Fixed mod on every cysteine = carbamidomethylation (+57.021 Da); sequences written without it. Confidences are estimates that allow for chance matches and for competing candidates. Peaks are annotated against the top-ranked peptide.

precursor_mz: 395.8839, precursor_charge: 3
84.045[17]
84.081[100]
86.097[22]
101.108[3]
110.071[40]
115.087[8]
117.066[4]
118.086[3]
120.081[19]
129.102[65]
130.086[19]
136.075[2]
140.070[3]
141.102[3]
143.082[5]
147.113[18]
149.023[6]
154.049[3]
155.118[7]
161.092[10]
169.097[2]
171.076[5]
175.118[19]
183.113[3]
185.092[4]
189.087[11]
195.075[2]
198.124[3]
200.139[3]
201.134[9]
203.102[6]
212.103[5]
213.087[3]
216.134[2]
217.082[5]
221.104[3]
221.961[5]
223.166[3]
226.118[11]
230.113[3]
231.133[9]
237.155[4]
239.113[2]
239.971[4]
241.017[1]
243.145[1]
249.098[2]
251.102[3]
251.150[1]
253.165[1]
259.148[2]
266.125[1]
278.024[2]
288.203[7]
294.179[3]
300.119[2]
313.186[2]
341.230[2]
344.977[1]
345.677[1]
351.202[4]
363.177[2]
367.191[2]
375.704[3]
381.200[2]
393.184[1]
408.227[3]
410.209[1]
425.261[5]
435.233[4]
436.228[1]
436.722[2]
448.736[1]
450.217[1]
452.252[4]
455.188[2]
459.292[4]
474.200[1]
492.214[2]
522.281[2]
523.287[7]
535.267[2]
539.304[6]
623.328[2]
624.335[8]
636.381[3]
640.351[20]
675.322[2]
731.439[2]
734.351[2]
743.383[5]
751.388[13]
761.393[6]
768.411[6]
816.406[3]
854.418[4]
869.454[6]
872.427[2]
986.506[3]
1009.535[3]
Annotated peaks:
| m/z | ion |
|---|---|
| 84.045 | imm Q-NH3 |
| 84.081 | imm K-NH3 |
| 101.108 | a(1) |
| 110.071 | imm H |
| 120.081 | imm F |
| 129.102 | y(1)-H2O |
| 130.086 | y(1)-NH3 |
| 147.113 | y(1) |
| 183.113 | b(2)-NH3 |
| 200.139 | b(2) |
| 212.103 | internal ATG-H2O |
| 230.113 | internal ATG |
| 294.179 | y(2) |
| 351.202 | y(3) |
| 363.177 | internal PQH |
| 381.200 | y(7)^2 |
| 408.227 | b(4)-NH3 |
| 436.228 | y(8)-H2O^2 |
| 452.252 | y(4) |
| 523.287 | y(5) |
| 624.335 | y(6) |
| 743.383 | y(7)-H2O |
| 761.393 | y(7) |
| 872.427 | y(8)-NH3 |
| 986.506 | y(9) |
First choice: KAPQHTATGFK, probability 0.99
Modified residues: none; Formula: C53H84N16O15; Mass error: -0.3 ppm; Matched intensity: 52%; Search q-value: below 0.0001; Observed mass: 1184.630 Da

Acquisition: Organism: Schistosoma mansoni. The peptides come from proteins digested with trypsin.